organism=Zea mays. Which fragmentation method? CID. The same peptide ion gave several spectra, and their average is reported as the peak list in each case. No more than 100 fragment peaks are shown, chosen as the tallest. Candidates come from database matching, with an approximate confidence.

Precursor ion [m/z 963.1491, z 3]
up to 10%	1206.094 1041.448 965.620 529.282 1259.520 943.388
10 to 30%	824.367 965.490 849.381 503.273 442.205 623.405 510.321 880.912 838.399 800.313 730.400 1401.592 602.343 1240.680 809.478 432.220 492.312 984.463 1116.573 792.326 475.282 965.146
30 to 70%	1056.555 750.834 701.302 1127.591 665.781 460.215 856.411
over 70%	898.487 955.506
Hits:
1. LGSMAPDALGAC(+57.02)DAAVFLATGPAQVEQVK: 0.90
Formula: C125H203N33O41S2
Assignments: y8 = 898.487 | y9 = 955.506 | y10 = 1056.555 | y11 = 1127.591 | b5 = 460.215 | b9 = 856.411 | y4 = 503.273 | b5-H2O = 442.205 | b9-H2O = 838.399 | y6 = 730.400 | b15 = 1401.592 | y5 = 602.343 | y12 = 1240.680 | a5 = 432.220 | b11 = 984.463 | y24-NH3++ = 1206.094 | b13 = 1259.520